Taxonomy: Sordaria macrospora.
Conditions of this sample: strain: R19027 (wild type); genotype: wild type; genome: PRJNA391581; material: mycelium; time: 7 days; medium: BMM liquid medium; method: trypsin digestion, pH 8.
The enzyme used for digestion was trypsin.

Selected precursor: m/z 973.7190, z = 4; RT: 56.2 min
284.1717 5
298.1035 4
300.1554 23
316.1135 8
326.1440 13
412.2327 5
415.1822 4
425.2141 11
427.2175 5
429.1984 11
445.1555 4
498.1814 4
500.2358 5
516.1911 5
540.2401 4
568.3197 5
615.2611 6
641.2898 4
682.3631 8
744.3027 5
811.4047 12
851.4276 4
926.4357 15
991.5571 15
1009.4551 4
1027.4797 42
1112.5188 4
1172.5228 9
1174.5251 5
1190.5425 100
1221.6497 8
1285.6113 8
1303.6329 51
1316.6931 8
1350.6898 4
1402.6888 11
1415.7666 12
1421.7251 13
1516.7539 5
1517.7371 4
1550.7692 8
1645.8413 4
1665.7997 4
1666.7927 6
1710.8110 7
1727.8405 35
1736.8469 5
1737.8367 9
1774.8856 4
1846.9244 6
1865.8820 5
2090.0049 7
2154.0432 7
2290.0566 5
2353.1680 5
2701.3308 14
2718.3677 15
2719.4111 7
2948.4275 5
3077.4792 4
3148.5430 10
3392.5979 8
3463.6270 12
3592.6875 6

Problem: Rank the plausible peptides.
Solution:
1. AEVEADEAETEPLRPTPITDPNNVIYTDENGVQHK [99%]

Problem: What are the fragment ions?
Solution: [(284.1717, "y(2)"), (298.1035, "int(EAD-H2O)"), (300.1554, "b(3)"), (316.1135, "int(EAD)"), (326.1440, "int(PNN)"), (412.2327, "y(3)"), (415.1822, "int(VEAD)"), (425.2141, "int(PNNV)"), (427.2175, "int(PITD)"), (429.1984, "b(4)"), (445.1555, "int(EADE)"), (500.2358, "b(5)"), (568.3197, "y(5)"), (615.2611, "b(6)"), (682.3631, "y(6)"), (744.3027, "b(7)"), (811.4047, "y(7)"), (926.4357, "y(8)"), (1009.4551, "y(9)-H2O"), (1027.4797, "y(9)"), (1172.5228, "y(10)-H2O"), (1190.5425, "y(10)"), (1285.6113, "y(11)-H2O"), (1303.6329, "y(11)"), (1350.6898, "y(24)-H2O^2"), (1402.6888, "y(12)"), (1516.7539, "y(13)"), (1710.8110, "y(15)-NH3"), (1727.8405, "y(15)"), (2154.0432, "y(19)"), (2701.3308, "y(24)-NH3"), (2718.3677, "y(24)"), (2948.4275, "y(26)"), (3077.4792, "y(27)"), (3148.5430, "y(28)"), (3392.5979, "y(30)"), (3463.6270, "y(31)"), (3592.6875, "y(32)")]